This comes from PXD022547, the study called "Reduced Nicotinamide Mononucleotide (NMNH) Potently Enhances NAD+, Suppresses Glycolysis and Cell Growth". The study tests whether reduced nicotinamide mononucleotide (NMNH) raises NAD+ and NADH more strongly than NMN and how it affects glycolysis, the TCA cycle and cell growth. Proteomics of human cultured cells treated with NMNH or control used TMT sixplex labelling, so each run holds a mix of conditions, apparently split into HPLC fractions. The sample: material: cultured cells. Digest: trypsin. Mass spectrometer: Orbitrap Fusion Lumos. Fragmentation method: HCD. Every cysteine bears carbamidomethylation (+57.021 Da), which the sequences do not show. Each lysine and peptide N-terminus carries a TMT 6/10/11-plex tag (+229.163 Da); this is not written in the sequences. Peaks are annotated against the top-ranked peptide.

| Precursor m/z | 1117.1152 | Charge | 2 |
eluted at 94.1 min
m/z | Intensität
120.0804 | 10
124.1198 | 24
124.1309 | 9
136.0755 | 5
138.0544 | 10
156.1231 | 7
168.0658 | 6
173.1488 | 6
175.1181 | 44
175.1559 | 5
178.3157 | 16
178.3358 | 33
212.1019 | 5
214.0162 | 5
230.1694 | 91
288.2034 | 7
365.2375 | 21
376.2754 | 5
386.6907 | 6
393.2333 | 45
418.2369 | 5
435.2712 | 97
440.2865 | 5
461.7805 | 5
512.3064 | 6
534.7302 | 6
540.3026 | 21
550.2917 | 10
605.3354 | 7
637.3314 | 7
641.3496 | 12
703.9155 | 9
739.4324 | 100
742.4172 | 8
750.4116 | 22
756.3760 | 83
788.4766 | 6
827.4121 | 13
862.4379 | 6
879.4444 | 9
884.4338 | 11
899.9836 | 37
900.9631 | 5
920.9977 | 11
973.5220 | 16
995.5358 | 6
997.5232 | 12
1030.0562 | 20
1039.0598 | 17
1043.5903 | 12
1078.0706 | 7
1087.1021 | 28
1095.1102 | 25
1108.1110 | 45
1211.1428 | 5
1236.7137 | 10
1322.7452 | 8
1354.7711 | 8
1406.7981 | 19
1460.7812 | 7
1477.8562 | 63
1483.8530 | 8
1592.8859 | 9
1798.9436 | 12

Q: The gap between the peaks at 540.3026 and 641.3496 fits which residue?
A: The residue mass of threonine (T) is 101.0477, which matches the gap of 101.0470.

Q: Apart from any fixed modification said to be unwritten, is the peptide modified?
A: No, none to report.

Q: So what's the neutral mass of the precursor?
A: 2232.216 Da, which is the difference m/z − 1.00728 multiplied by 2.

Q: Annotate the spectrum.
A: 120.08 immonium F; 136.08 immonium Y; 175.12 y1; 230.17 cleaved tag; 288.20 y2; 365.24 a1; 393.23 b1; 418.24 y3-NH3; 435.27 y3; 512.31 a2; 540.30 b2; 550.29 y4; 637.33 y5; 641.35 b3; 703.92 y10^2; 739.43 y11^2; 742.42 b9^2; 750.41 y6; 756.38 b4; 827.41 b5; 862.44 y7-NH3; 879.44 y7; 884.43 b6; 899.98 b12^2; 921.00 y14^2; 973.52 b13^2; 997.52 b7; 1030.06 b14^2; 1108.11 precursor-H2O^2; 1236.71 y8; 1354.77 b8; 1406.80 y10; 1477.86 y11; 1592.89 y12; 1798.94 b12

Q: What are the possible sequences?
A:
  YFTDAGLKELSDFLR | 0.99

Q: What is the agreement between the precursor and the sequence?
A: The expected m/z is 1117.1171, making the error -1.7 ppm.